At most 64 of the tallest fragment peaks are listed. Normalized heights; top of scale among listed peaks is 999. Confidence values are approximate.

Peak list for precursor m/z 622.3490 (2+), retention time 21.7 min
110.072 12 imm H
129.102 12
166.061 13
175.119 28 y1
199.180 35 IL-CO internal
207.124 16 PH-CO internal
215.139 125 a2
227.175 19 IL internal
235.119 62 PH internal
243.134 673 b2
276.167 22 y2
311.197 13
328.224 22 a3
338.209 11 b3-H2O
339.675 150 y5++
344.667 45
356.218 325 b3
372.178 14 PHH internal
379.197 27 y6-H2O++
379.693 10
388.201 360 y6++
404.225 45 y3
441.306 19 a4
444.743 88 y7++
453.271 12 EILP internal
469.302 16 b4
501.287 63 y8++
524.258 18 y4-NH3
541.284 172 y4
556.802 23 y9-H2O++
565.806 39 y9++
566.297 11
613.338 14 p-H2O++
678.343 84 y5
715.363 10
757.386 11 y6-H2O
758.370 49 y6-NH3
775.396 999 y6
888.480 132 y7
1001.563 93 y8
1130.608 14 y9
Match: LEILPHHQTR (firm, 99%)
Precursor mass error: +0.1 ppm; Bonds covered: 9 of 9; Observed mass: 1242.683 Da; Residues whose order the peaks leave open: none

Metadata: Sample conditions: run type: standard. Ions fragmented via HCD. Material: synthetic peptides.